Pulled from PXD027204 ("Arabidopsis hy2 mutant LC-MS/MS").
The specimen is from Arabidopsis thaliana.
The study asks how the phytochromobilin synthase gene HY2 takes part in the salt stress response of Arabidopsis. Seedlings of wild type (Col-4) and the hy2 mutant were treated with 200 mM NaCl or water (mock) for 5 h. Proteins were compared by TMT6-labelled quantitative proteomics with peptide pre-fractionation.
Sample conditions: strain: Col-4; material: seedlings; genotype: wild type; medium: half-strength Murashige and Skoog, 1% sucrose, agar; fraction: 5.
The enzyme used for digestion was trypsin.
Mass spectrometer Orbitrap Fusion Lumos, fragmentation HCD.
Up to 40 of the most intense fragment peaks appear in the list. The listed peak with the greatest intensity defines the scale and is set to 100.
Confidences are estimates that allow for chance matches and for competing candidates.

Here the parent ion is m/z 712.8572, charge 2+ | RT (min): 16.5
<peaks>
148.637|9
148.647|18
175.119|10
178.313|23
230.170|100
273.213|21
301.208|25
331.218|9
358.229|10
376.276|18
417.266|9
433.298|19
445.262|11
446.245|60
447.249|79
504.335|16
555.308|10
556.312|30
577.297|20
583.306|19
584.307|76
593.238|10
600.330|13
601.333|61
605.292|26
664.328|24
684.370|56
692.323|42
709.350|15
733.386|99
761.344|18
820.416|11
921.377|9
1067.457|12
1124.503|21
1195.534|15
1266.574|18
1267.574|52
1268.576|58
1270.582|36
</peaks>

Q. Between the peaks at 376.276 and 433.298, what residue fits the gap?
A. Gap of 57.022 observed, consistent with residue mass 57.021 for glycine (G).

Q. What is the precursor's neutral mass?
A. With 1.00728 as the proton mass, (m/z − 1.00728) × 2 = 1423.700 Da.

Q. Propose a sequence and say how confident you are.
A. (+229.16)-AGSC(+57.02)SS(-18.01)C(+57.02)AGK(+229.16), fairly confident

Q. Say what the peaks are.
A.
230.17: tag ion
733.39: y5
692.32: b5
605.29: b4
301.21: b1
664.33: a5
1124.50: y9
273.21: a1
577.30: a4
433.30: y2
761.34: b6
376.28: y1
504.34: y3
445.26: b3
820.42: y6
358.23: b2
417.27: a3
921.38: b7